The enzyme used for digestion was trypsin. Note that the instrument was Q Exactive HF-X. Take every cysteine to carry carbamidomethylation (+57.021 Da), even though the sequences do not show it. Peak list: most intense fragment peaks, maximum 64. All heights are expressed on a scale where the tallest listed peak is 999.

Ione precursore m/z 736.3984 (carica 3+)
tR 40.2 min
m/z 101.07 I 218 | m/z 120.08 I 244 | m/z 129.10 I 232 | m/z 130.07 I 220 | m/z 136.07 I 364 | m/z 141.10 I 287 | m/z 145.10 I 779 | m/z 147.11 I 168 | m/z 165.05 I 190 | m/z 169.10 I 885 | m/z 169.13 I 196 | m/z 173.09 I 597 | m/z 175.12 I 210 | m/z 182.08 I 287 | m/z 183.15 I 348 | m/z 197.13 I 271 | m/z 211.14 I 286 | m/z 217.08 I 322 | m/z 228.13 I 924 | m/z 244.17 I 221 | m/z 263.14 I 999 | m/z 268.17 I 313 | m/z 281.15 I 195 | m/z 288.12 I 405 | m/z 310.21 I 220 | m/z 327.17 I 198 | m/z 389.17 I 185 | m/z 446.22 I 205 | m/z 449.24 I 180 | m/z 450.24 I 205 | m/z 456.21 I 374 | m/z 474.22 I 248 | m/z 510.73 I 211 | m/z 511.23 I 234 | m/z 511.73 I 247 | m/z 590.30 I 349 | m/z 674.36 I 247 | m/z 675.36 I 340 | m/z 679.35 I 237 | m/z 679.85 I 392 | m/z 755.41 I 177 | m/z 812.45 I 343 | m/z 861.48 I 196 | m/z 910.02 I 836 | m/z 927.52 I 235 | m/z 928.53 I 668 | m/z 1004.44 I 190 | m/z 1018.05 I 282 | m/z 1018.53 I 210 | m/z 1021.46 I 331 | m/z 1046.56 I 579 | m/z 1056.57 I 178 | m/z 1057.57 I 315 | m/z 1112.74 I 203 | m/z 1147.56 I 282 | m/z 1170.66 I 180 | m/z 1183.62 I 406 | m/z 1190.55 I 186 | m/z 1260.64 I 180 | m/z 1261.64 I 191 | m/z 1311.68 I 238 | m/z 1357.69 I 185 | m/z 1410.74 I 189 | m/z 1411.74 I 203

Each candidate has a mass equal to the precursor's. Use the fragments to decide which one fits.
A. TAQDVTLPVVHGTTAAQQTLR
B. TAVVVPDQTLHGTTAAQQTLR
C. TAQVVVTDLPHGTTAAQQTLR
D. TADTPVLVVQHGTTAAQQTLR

Choice D, TADTPVLVVQHGTTAAQQTLR. Matched b and y ions by option: 5 for A, 5 for B, 6 for C and 12 for D.

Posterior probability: 99%
Identified fragments: 175.12 = y1, 1046.56 = y10, 1183.62 = y11, 1311.68 = y12, 1410.74 = y13, 755.41 = y14^2+, 861.48 = y16^2+, 910.02 = y17^2+, 1018.05 = y19^2+, 173.09 = b2, 288.12 = b3, 389.17 = b4, 145.10 = a2, 310.21 = int. PVL, 101.07 = imm(Q), 1411.74 = y13 isotope